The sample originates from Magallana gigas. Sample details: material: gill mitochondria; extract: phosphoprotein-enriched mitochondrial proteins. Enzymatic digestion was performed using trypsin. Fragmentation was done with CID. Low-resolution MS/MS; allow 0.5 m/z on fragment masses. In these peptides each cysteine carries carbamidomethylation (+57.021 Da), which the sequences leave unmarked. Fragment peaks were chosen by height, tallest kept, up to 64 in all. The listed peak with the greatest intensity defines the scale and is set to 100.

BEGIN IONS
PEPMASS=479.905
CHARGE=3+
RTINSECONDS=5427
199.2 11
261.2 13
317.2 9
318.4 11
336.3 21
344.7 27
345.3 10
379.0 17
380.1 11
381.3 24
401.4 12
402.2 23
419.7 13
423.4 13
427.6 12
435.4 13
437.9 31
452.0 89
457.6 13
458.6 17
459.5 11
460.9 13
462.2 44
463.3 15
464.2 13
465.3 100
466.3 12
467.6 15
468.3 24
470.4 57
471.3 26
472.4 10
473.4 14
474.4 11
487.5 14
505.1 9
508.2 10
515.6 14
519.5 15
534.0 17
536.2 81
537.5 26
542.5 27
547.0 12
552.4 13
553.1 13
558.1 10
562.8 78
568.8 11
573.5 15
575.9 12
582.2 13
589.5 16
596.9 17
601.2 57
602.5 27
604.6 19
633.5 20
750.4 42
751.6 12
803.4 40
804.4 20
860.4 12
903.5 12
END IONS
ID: IFSNPEDVAGFGGK
How sure: 0.90
Mods: none
Chemical formula: C65H96N16O21
Calculated mass: 1436.6936 Da
Explained intensity: 37%
Bond coverage: 5 of 13
Precursor neutral mass: 1436.693 Da
Order taken from the database: I1-N4, P5-E6, G10-K14
Annotation:
  261.2 y(3) or b(2)
  318.4 y(7)^2+
  402.2 b(7)^2+
  452.0 b(8)^2+
  462.2 b(4)
  463.3 b(4) 13C
  465.3 y(5)
  466.3 y(5) 13C
  487.5 b(9)^2+
  536.2 y(6)
  589.5 y(12)^2+ or b(11)^2+
  750.4 y(8)
  751.6 y(8) 13C
  803.4 b(7)
  804.4 b(7) 13C